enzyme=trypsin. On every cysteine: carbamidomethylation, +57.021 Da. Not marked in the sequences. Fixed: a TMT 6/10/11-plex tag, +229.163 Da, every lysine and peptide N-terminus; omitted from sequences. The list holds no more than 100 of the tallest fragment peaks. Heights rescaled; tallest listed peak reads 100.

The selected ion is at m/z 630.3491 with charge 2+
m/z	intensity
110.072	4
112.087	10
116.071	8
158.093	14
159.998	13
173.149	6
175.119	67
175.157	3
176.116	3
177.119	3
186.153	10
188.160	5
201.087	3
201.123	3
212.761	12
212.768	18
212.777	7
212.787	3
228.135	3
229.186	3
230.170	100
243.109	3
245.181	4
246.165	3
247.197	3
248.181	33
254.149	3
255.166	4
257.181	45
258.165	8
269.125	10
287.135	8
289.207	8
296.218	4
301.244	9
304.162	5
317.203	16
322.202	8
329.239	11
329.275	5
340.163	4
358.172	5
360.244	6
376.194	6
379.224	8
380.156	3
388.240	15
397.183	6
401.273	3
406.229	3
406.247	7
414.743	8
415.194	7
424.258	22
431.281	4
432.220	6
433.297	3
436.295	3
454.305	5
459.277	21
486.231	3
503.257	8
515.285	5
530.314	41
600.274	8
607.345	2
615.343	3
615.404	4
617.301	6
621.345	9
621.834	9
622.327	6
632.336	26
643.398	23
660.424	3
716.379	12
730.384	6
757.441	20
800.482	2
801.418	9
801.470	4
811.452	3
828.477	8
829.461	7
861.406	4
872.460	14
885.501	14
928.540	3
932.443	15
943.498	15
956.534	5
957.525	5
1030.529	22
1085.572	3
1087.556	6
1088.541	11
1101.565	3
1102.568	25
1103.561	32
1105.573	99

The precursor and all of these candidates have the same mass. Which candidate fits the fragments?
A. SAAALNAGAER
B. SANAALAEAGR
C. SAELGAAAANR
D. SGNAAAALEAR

The answer is A. Matching the b and y ions to the spectrum gives 19 for A, 11 for B, 7 for C and 5 for D.

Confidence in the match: confident
Fragment ions:
* 175.119 = y1 +R
* 304.162 = y2 +E
* 432.220 = y4 +GA
* 503.257 = y5 +A
* 617.301 = y6 +N
* 730.384 = y7 +L
* 801.418 = y8 +A
* 872.460 = y9 +A
* 943.498 = y10 +A
* 317.203 = b1 +S
* 388.240 = b2 +A
* 459.277 = b3 +A
* 530.314 = b4 +A
* 643.398 = b5 +L
* 757.441 = b6 +N
* 828.477 = b7 +A
* 885.501 = b8 +G
* 956.534 = b9 +A
* 1085.572 = b10 +E
* 158.093 = y1-NH3
* 287.135 = y2-NH3
* 358.172 = y3-NH3
* 415.194 = y4-NH3
* 486.231 = y5-NH3
* 600.274 = y6-NH3
* 811.452 = b7-NH3
* 289.207 = a1
* 360.244 = a2
* 431.281 = a3
* 615.404 = a5
* 800.482 = a7
* 928.540 = a9
* 621.345 = p-H2O²⁺
* 621.834 = p-NH3²⁺
* 243.109 = int NAG
* 112.087 = imm(R-NH3)
* 230.170 = whole tag
Probably co-isolated: VANDSIQER [z=2] - y5 632.336, b5 716.379, b6 829.461, y7 861.406, y8 932.443, b7 957.525